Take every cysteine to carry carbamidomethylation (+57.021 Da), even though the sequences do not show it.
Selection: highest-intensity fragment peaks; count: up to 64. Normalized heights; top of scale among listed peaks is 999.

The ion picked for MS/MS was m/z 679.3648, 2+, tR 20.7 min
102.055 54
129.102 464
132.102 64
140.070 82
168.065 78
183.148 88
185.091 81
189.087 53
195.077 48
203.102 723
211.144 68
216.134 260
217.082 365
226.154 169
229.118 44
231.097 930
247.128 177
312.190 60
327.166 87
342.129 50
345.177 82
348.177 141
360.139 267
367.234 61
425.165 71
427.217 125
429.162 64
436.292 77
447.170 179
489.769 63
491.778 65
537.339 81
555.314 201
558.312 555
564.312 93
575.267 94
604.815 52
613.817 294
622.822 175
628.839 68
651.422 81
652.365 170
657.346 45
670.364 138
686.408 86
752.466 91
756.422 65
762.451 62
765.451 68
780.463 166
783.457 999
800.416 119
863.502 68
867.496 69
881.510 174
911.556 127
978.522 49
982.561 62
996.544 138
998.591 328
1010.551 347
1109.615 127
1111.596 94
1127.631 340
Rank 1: TEESKPKPITDL
Probability correct: 99%
Modifications: none
Error: +1.0 ppm
Matched intensity: 79%
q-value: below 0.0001
Protein match: Nucleoporin Nup159/Nup146 N-terminal domain-containing protein (SMACR_04904, A0A8S8ZPS7)
Location: 752-763
Residues whose order the peaks leave open: P8-I9
Peak identities:
783.457	y7
231.097	b2
203.102	a2
558.312	y5
217.082	internal ES
1010.551	b9
1127.631	y10
998.591	y9
613.817	b11++
360.139	b3
216.134	internal SK
555.314	y10-H2O++
447.170	b4
247.128	y2
652.365	internal PKPITD
226.154	internal KP
348.177	y3
670.364	prec-H2O++
1109.615	y10-H2O
911.556	y8
427.217	internal PITD
800.416	b7
1111.596	b10
575.267	b5
183.148	internal PI-CO
327.166	internal ESK-H2O
686.408	y6
345.177	internal ESK
537.339	internal PKPIT
436.292	internal PKPI
211.144	internal PI
628.839	y11++
765.451	y7-H2O
132.102	y1
429.162	b4-H2O
982.561	a9
312.190	internal PIT
102.055	imm E
189.087	internal ES-CO
604.815	b11-H2O++
342.129	b3-H2O
229.118	y2-H2O

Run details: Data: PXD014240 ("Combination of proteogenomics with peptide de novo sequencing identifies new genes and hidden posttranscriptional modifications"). The sample material stems from Sordaria macrospora. Proteins were subjected to digestion with trypsin.